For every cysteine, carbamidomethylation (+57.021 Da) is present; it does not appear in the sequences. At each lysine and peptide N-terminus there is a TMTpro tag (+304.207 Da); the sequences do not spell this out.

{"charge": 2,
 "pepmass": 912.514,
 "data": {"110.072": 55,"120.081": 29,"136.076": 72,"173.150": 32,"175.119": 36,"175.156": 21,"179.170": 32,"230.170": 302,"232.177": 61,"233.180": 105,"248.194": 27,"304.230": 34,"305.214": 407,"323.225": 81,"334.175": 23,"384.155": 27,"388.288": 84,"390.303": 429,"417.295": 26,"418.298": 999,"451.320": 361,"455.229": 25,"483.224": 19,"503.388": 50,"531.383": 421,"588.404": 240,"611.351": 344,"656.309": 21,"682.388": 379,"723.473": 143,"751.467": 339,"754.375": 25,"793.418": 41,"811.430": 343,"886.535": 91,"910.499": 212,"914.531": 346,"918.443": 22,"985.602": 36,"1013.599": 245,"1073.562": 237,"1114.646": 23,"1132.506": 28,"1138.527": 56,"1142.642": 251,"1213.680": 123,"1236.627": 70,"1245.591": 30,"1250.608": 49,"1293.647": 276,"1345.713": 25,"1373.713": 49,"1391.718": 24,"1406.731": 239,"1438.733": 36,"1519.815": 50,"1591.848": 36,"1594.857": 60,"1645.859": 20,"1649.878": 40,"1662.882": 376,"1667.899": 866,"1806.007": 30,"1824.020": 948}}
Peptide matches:
  IIGYYVEACK	confident, 99%
Mods: only the fixed ones
Calculated monoisotopic mass: 1823.0148 Da
Explained intensity: 74%
Bonds covered: 9 of 9
Protein: Titin (TTN, A0A9F5I8Y1)
Protein positions: 18514-18523
Taxon: Python bivittatus
Observed mass: 1823.013 Da
Order not shown by the fragments: none
Fragment ions:
m/z 451.320: y1
m/z 611.351: y2
m/z 682.388: y3
m/z 811.430: y4
m/z 910.499: y5
m/z 1073.562: y6
m/z 1236.627: y7
m/z 1293.647: y8
m/z 1406.731: y9
m/z 418.298: b1
m/z 531.383: b2
m/z 588.404: b3
m/z 751.467: b4
m/z 914.531: b5
m/z 1013.599: b6
m/z 1142.642: b7
m/z 1213.680: b8
m/z 1373.713: b9
m/z 793.418: y4-H2O
m/z 390.303: a1
m/z 503.388: a2
m/z 723.473: a4
m/z 886.535: a5
m/z 985.602: a6
m/z 1114.646: a7
m/z 1345.713: a9
m/z 1824.020: parent
m/z 334.175: internal IGY
m/z 384.155: internal GYY
m/z 483.224: internal GYYV
m/z 136.076: imm Y
m/z 305.214: tag ion

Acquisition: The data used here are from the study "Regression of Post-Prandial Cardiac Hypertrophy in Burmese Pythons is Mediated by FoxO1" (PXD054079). The sample analysed here came from Python bivittatus. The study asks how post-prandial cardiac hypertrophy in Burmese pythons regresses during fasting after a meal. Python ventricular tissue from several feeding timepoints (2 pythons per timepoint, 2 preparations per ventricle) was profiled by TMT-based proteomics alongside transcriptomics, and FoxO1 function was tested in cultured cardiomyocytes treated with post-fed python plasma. The sample: material: heart ventricle tissue; mixed: pooled feeding timepoints (TMT multiplex). Proteolysis: trypsin. Note that the instrument was Q Exactive HF-X. Note that fragments of known charge are reported as if singly charged.